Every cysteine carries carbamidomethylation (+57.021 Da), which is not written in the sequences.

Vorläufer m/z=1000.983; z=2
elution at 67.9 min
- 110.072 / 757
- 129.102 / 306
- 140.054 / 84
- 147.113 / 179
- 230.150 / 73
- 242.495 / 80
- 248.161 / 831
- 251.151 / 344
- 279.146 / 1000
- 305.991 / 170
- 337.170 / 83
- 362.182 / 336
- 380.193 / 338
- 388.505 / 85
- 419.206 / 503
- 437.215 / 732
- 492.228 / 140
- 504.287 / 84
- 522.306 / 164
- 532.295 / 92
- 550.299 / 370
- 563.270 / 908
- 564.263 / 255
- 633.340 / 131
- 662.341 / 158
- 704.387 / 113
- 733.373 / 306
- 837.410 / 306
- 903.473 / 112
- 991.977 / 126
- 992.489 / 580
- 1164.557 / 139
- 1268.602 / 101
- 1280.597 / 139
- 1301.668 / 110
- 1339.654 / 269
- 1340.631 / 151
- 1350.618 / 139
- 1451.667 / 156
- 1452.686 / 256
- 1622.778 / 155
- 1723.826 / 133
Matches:
* (+27.99)-IHTGLTADCTGLAVAEDTK	fairly high
Elemental formula: C83H137N23O32S
Calculated mass: 1999.9521 Da
Matched intensity: 76%
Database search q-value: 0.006
Source protein: Electron transfer flavoprotein subunit alpha (etfA3, Q18AQ5)
Species: Clostridioides difficile
Neutral mass: 1999.951 Da
Order not shown by the fragments: I1-H2, A7-D8, C9-T10, G11-L12, E16-D17
Marked peaks: y1 = 147.113; y2 = 248.161; y4 = 492.228; y5 = 563.270; y6 = 662.341; y7 = 733.373; y9 = 903.473; y11 = 1164.557; y13 = 1350.618; y14 = 1451.667; b2 = 279.146; b3 = 380.193; b4 = 437.215; b5 = 550.299; b8 = 837.410; b12 = 1268.602; y1-18 = 129.102; y2-18 = 230.150; b3-18 = 362.182; b4-18 = 419.206; b5-18 = 532.295; b6-18 = 633.340; a2 = 251.151; a5 = 522.306; p-18^2+ = 991.977; imm H = 110.072

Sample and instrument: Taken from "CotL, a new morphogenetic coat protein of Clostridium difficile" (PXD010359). The sample was sourced from Clostridioides difficile 630. Conditions of this sample: strain: 630; material: spores; extract: total spore proteins, urea 8 M. Proteins were proteolysed with trypsin. How were the spectra acquired? On Q Exactive HF, using HCD.